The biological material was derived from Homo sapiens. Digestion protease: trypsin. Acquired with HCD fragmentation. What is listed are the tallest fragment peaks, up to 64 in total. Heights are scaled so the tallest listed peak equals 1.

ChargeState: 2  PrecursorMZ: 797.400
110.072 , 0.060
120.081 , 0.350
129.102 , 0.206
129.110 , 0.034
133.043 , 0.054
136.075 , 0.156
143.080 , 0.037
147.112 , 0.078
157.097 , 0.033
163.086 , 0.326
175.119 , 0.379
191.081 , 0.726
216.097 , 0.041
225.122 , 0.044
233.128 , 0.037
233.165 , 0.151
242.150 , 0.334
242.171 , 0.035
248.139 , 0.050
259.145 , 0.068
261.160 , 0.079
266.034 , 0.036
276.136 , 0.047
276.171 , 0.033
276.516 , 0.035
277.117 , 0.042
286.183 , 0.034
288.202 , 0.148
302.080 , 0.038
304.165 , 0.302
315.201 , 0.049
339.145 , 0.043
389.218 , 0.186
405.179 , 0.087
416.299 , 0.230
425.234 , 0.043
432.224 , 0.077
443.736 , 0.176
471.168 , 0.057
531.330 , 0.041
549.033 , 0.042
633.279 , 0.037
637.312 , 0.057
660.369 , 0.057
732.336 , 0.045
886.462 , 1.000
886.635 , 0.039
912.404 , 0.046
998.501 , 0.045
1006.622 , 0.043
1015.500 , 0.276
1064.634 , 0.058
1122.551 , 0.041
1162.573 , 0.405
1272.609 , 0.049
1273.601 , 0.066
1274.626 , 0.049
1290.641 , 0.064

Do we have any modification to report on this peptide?
Yes; carbamylation on the N-terminus.

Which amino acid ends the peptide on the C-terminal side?
Arginine (R).

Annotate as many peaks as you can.
- y1, 175.12
- y3, 416.30
- y4, 531.33
- y5, 660.37
- y7, 886.46
- y7++, 443.74
- y8, 1015.50
- y9, 1162.57
- y10, 1290.64
- b1, 191.08
- b2, 304.17
- b3, 432.22
- y10-NH3, 1273.60
- y10-NH3++, 637.31
- a1, 163.09
- a2, 276.17
- internal IQ, 242.15
- internal QF-CO, 248.14
- internal QF, 276.14
- internal FE, 277.12
- internal IQF, 389.22
- internal QFE, 405.18
- internal PEED, 471.17
- immonium F, 120.08

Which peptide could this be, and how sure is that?
1. [Carbamyl]-FIQFEPEEDIKR (confidence 99%)

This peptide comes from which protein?
Ufm1-specific protease 2 (UFSP2, Q9NUQ7), residues 87 to 98.

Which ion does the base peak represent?
The signal at m/z 886.462 is annotated y7: the last 7 residues (PEEDIKR), charge 1+.

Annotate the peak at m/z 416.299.
It is y3 at m/z 416.299: the last 3 residues (IKR), charge 1+.